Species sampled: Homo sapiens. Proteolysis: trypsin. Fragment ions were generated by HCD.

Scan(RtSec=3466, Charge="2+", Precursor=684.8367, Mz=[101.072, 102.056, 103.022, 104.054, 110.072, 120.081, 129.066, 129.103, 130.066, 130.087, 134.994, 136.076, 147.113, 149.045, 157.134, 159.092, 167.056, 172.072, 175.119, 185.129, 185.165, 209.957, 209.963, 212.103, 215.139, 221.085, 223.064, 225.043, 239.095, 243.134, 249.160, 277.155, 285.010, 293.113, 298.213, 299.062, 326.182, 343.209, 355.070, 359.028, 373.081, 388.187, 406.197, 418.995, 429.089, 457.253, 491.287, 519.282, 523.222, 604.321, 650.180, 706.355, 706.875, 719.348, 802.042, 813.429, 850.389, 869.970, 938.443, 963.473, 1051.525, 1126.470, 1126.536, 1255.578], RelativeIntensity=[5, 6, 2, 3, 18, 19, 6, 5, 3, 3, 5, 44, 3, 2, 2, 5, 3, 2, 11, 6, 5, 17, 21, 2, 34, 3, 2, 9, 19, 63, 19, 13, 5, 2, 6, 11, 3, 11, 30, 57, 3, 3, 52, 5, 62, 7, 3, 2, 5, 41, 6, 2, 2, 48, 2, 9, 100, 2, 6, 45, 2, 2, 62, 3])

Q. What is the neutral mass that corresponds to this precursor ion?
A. 1367.659 Da, found by subtracting 1.00728 from the m/z and multiplying the difference by 2.

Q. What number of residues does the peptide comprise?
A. Residues: 11.

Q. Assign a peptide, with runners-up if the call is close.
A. LEYLMDFNPAR (99%)

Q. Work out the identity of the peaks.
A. 102.056: E immonium; 104.054: M immonium; 120.081: F immonium; 136.076: Y immonium; 175.119: y1; 212.103: int. NP; 215.139: a2; 243.134: b2; 249.160: int. YL-28; 277.155: int. YL; 293.113: int. EY; 326.182: y3-17; 343.209: y3; 388.187: b3-18; 406.197: b3; 457.253: y4; 491.287: a4; 519.282: b4; 523.222: int. YLMD; 604.321: y5; 719.348: y6; 850.389: y7; 963.473: y8; 1126.536: y9; 1255.578: y10

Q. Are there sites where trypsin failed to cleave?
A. None.

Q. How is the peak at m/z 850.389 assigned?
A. At m/z 850.389 the ion is y7, which denotes the last 7 residues (MDFNPAR), charge 1+.

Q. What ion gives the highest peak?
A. Peak at m/z 850.389, assigned y7: the last 7 residues (MDFNPAR), charge 1+.

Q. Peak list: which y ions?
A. y1, y3, y4, y5, y6, y7, y8, y9 and y10.